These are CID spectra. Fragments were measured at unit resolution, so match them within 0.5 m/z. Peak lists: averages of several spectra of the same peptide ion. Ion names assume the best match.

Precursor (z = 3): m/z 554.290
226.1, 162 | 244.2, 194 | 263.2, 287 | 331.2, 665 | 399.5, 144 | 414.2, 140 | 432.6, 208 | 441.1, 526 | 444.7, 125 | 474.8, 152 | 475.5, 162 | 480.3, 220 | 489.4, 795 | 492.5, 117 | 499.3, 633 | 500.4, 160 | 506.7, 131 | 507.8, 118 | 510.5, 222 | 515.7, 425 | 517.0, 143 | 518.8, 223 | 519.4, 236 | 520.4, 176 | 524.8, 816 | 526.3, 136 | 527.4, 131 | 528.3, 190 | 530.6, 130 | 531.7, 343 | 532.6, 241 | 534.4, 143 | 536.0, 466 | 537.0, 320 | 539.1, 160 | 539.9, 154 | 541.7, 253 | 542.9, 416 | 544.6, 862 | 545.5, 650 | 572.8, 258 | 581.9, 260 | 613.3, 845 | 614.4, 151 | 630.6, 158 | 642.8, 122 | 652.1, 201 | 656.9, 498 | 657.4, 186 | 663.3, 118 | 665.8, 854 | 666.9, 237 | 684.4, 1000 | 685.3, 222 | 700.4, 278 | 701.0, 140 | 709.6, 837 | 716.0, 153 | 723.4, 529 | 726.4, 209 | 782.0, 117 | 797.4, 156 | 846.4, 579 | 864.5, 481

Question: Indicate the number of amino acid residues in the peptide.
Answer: Residue count: 16.

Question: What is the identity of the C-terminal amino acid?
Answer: Lysine, symbol K.

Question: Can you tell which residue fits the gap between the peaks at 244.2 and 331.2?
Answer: Measured gap 87.0 versus residue mass 87.0: a match to serine (S).

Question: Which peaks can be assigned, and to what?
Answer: y(2) 244.2, y(3) 331.2, y(5) 499.3, y(6) 613.3, y(7) 684.4, y(8) 797.4, y(8) 2+ 399.5, b(8) 864.5, b(9) 2+ 489.4, b(10) 2+ 524.8, b(11) 2+ 581.9, b(12) 2+ 630.6, b(13) 2+ 665.8, b(9)-H2O 2+ 480.3, b(2)-H2O or y(2)-H2O 226.1, b(14)-H2O 2+ or y(14)-H2O 2+ 700.4, y(14) 2+ or b(14) 2+ 709.6, y(5) iso1 500.4, y(6) iso1 614.4, y(7) iso1 685.3

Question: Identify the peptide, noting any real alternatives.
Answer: DKLDSFSALANPASPK (prob. 99%)

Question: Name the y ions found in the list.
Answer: y2, y3, y5, y6, y7 and y8.

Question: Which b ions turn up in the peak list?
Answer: b8, b9, b10, b11, b12 and b13.

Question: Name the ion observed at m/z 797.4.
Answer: m/z 797.4 is due to y(8), that is, the last 8 residues (LANPASPK), charge 1+.